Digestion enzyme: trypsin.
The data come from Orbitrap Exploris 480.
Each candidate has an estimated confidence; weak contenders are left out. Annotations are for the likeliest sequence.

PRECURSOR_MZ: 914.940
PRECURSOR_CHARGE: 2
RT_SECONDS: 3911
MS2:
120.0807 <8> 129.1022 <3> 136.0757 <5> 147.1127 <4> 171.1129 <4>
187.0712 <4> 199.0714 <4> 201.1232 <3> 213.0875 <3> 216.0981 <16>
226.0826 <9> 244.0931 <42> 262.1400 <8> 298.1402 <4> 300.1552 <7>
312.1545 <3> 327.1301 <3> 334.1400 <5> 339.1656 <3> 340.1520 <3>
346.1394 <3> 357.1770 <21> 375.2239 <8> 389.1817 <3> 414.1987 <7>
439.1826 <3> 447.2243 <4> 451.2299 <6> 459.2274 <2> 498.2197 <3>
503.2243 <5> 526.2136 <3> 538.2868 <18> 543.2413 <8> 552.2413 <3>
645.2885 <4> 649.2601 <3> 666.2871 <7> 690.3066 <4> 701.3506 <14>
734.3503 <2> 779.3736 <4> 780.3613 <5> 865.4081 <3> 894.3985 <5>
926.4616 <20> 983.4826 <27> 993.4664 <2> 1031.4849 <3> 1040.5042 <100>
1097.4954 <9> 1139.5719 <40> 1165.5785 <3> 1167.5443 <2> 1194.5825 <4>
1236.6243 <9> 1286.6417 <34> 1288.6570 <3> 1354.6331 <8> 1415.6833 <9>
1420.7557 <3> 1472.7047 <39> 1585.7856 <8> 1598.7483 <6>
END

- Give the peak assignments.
  imm. F	120.0807
y1-H2O	129.1022
imm. Y	136.0757
y1	147.1127
LG internal	171.1129
GE internal	187.0712
a2	216.0981
b2-H2O	226.0826
b2	244.0931
y2	262.1400
ELG internal	300.1552
GEF internal	334.1400
b3-H2O	339.1656
b3-NH3	340.1520
b3	357.1770
y3	375.2239
PQY internal	389.1817
b4	414.1987
LGEF internal	447.2243
b5-NH3	526.2136
y4	538.2868
b5	543.2413
PQYY internal	552.2413
b6	690.3066
y5	701.3506
PQYYLD internal	780.3613
y7	926.4616
y8	983.4826
y9	1040.5042
y10	1139.5719
y11	1286.6417
y12	1415.6833
y13	1472.7047
y14	1585.7856

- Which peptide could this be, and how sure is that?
  NELGEFVGGPQYYLDK (confidence 99%)

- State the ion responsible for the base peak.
  The annotation at m/z 1040.5042 is y9, which stands for the last 9 residues (GGPQYYLDK), charge 1+.